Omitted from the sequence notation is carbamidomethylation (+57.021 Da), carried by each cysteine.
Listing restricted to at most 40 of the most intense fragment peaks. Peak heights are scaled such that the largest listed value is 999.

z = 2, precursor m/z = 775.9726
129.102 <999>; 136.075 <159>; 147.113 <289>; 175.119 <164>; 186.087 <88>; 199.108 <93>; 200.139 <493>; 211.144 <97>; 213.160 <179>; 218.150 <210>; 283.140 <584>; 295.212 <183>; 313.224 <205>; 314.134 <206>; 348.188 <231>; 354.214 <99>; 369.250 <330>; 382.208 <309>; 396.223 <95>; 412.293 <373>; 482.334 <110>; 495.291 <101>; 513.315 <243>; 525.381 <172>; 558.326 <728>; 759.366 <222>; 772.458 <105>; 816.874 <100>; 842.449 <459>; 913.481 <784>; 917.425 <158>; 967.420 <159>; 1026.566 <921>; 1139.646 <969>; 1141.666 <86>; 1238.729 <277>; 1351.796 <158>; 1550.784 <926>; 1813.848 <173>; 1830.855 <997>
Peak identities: y1 = 175.12 | y4 = 513.32 | y7 = 842.45 | y8 = 913.48 | y9 = 1026.57 | y10 = 1139.65 | y11 = 1238.73 | y12 = 1351.80 | b2 = 200.14 | b3 = 313.22 | b4 = 412.29 | b5 = 525.38 | b3-H2O = 295.21 | int(AN) = 186.09 | int(TP) = 199.11 | int(LV) = 213.16
Possible peptides: {"AKLVIIANNTPQLR": 0.99}
Modified residues: none | Intensity explained: 44% | Species: Nematostella vectensis | Observed mass: 1549.931 Da | Residues the ladder does not order: A1-K2, N8-T10, P11-L13

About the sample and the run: The sample analysed here came from Nematostella vectensis. The sample was digested using trypsin. For these measurements the instrument was Q Exactive. These are deconvoluted peaks, so an ion of higher charge, the precursor included, can appear at its 1+ m/z.